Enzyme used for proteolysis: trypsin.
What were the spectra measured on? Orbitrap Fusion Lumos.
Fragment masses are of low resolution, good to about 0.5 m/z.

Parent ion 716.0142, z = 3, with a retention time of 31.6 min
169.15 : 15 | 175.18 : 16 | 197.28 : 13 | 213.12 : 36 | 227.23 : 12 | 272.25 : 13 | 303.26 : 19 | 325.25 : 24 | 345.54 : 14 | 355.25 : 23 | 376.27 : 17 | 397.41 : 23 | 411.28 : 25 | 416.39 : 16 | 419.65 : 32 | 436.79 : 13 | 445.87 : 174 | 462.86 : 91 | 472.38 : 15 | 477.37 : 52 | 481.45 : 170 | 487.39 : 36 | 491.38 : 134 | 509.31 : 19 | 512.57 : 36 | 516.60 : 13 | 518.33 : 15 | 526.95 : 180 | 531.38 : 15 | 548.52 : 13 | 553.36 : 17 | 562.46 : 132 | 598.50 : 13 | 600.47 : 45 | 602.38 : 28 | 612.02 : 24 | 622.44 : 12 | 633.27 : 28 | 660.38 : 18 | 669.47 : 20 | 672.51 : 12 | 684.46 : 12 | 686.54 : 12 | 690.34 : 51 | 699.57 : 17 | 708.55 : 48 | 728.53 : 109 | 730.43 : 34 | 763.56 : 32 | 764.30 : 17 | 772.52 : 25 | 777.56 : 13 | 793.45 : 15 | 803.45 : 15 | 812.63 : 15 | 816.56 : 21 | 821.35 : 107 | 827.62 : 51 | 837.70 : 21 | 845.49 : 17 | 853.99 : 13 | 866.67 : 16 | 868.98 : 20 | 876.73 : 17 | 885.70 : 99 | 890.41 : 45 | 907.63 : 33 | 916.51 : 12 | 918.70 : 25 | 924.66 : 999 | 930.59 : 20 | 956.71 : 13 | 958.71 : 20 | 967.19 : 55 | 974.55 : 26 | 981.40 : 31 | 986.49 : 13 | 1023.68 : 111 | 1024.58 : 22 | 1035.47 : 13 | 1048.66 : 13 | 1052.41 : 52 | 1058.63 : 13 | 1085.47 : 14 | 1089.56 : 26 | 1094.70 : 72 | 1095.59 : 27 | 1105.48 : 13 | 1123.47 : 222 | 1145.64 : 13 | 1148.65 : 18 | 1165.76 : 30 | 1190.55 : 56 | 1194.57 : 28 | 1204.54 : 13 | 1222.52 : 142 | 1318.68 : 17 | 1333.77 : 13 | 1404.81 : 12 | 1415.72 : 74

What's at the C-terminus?
R (arginine).

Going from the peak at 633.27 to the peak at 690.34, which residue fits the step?
The spacing of 57.07 matches glycine (G), whose residue mass is 57.02.

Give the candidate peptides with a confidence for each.
HHADGDGMC(+57.02)AAVPVQIALQR
Confidence in the match: confident, 99%

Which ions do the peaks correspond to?
411.28 (b8^2); 462.86 (y8^2); 487.39 (y4); 491.38 (b9^2); 512.57 (y9^2); 526.95 (b10^2); 562.46 (b11^2); 600.47 (y5); 612.02 (b12^2); 633.27 (b6); 690.34 (b7); 728.53 (y6); 821.35 (b8); 827.62 (y7); 907.63 (y8-17); 924.66 (y8); 981.40 (b9); 1023.68 (y9); 1024.58 (y9 13C); 1052.41 (b10); 1094.70 (y10); 1095.59 (y10 13C); 1123.47 (b11); 1165.76 (y11); 1222.52 (b12)

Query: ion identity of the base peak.
m/z: 924.66 | Ion: y8 | Description: the last 8 residues (PVQIALQR), charge 1+

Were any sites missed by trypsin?
None.

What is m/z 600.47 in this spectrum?
The signal at m/z 600.47 is annotated y5: the last 5 residues (IALQR), charge 1+.

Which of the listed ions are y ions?
y4, y5, y6, y7, y8, y9, y10 and y11.